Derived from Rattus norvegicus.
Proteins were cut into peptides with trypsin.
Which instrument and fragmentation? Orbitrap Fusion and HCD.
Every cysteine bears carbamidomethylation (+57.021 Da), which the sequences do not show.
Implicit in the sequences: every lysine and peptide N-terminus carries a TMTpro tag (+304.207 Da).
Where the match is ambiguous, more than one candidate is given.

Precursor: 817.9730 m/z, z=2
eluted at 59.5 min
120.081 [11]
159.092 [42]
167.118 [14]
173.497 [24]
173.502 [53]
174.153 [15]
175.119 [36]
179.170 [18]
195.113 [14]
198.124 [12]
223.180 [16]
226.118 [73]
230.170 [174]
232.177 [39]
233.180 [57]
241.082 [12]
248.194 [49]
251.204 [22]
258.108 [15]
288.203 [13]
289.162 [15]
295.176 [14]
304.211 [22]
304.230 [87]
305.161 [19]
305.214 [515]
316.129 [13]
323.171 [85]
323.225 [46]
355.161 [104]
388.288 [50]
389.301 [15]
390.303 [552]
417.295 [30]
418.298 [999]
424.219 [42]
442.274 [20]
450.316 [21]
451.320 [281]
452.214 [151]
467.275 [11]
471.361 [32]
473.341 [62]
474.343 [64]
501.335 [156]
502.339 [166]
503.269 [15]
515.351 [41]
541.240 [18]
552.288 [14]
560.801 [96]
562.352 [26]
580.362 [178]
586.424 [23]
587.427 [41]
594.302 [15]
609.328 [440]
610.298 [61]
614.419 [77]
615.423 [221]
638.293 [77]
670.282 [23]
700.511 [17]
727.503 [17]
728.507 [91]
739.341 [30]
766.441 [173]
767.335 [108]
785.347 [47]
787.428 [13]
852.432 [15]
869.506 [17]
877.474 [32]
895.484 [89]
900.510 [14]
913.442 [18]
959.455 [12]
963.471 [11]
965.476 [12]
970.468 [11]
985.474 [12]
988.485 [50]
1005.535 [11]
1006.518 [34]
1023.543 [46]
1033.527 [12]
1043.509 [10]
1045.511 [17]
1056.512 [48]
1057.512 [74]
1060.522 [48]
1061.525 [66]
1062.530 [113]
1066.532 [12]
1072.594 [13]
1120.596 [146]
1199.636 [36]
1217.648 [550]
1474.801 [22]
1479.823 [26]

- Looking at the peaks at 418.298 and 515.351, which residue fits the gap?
  The spacing of 97.053 matches proline (P), whose residue mass is 97.053.

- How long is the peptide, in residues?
  8 residues in total.

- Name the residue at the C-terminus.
  Lysine (K)

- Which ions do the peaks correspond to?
  m/z 418.298: b1+
m/z 390.303: a1+
m/z 1217.648: y7+
m/z 305.214: whole tag
m/z 609.328: y7++
m/z 451.320: y1+
m/z 580.362: y2+
m/z 766.441: y3+
m/z 452.214: internal PPQE
m/z 1120.596: y6+
m/z 767.335: internal PPQEWE
m/z 355.161: internal PQE
m/z 560.801: y6++
m/z 895.484: y4+
m/z 323.171: internal PPQ
m/z 638.293: internal PPQEW
m/z 226.118: internal PQ
m/z 1023.543: y5+
m/z 159.092: imm. W
m/z 515.351: b2+
m/z 1199.636: y7-H2O+
m/z 1006.518: y5-NH3+
m/z 877.474: y4-H2O+
m/z 562.352: y2-H2O+
m/z 670.282: internal PQEWE
m/z 541.240: internal PQEW
m/z 869.506: b5+
m/z 258.108: internal QE
m/z 503.269: y5-H2O++
m/z 195.113: internal PP
m/z 552.288: y6-NH3++
m/z 167.118: internal PP-CO
m/z 316.129: internal EW
m/z 198.124: internal PQ-CO
m/z 1005.535: y5-H2O+

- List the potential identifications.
  LPPQEWEK
Match probability: 0.99

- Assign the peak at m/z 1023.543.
  m/z 1023.543 is due to y5+, that is, the last 5 residues (QEWEK), charge 1+.